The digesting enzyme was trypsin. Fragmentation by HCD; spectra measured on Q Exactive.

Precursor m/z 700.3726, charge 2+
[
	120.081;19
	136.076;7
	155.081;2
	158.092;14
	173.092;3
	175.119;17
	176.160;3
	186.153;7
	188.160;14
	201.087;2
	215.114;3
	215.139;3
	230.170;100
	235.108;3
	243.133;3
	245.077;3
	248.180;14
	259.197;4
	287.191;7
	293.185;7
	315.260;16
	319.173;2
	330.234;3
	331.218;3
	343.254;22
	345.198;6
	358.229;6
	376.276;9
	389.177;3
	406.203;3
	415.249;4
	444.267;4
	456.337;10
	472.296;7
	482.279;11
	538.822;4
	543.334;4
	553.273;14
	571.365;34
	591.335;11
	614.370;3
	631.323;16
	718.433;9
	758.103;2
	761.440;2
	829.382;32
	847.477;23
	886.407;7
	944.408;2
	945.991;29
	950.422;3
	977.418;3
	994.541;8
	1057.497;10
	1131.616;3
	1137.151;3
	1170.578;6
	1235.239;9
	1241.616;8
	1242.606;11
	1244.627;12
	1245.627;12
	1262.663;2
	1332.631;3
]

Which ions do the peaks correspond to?
  120.081 Imm-F
  158.092 y1-NH3
  175.119 y1
  215.114 y2-NH3
  230.170 whole tag
  315.260 a1
  319.173 y3
  343.254 b1
  389.177 y4-NH3
  406.203 y4
  456.337 b2
  553.273 y5
  571.365 b3
  718.433 b4
  829.382 y7
  847.477 b5
  944.408 y8
  994.541 b6
  1057.497 y9

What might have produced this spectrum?
[TMT6plex]-LLDFEFSSGR
Estimated probability: 99%

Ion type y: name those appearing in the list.
y1, y3, y4, y5, y7, y8 and y9.